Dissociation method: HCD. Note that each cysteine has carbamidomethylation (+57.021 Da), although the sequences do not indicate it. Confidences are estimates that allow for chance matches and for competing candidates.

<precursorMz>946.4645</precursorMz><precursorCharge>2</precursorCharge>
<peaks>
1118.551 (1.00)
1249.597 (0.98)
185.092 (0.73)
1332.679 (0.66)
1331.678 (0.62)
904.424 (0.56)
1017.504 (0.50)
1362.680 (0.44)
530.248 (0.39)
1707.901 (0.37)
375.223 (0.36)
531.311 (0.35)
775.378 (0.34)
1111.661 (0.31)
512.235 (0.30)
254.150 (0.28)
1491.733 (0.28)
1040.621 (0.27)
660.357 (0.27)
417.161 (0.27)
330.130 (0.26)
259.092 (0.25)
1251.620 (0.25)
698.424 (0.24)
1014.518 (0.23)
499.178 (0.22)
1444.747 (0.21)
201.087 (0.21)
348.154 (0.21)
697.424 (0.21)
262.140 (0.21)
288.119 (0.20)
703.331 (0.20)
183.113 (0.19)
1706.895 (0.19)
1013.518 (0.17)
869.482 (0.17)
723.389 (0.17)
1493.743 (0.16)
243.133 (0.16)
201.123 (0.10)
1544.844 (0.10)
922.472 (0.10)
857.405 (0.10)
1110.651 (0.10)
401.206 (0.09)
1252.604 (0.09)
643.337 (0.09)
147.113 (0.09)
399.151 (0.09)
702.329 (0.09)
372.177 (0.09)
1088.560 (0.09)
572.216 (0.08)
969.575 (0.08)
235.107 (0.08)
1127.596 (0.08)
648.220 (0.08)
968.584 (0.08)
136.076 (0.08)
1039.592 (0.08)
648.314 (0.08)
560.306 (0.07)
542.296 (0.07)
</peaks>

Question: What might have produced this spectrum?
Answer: LSAEELMTIEDEGVLDK
ID confidence: 0.99

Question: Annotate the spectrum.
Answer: y_1+ (147.11), b_2-H2O+ (183.11), internal-AE (201.09), b_2+ (201.12), internal-EL (243.13), b_3-H2O+ (254.15), internal-EE (259.09), y_2+ (262.14), internal-SAE (288.12), internal-AEE (330.13), internal-EEL (372.18), y_3+ (375.22), b_4+ (401.21), internal-SAEE (417.16), b_5-H2O+ (512.24), b_5+ (530.25), y_5+ (531.31), b_6+ (643.34), y_6+ (660.36), y_7+ (775.38), b_8-H2O+ (857.41), y_8+ (904.42), y_9+ (1017.50), y_10+ (1118.55), y_11+ (1249.60), y_12+ (1362.68), y_13+ (1491.73)